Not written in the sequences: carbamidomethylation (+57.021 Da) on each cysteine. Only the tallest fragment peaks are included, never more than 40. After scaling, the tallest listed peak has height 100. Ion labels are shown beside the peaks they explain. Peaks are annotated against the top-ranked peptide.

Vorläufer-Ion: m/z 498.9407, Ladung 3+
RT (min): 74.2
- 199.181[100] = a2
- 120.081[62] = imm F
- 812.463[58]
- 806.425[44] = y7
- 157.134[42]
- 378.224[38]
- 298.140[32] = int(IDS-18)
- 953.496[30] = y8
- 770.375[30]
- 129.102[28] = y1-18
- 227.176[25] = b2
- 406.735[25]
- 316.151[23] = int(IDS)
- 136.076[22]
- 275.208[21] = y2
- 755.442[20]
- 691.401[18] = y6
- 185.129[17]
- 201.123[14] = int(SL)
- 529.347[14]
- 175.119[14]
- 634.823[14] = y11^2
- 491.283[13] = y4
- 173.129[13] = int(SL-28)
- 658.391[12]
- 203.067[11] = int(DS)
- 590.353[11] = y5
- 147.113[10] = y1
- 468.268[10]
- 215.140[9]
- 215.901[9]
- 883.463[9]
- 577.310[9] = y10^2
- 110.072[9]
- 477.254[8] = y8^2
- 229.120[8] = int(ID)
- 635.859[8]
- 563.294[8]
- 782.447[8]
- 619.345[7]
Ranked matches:
1) IIDSLFN[Deamidated]TVTDKK: confident, 99%
Precursor mass error: +1.7 ppm
Bonds covered: 9 of 12
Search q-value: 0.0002
Protein match: UDP-glucose 6-dehydrogenase (Ugdh, O70475)
Position in protein: 318-330
Protein's organism: Mus musculus
Observed mass: 1493.800 Da

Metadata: The specimen is from Mus musculus. The sample: genotype: wild type; health: healthy. The proteins underwent trypsin digestion. Instrument: Q Exactive HF-X, HCD.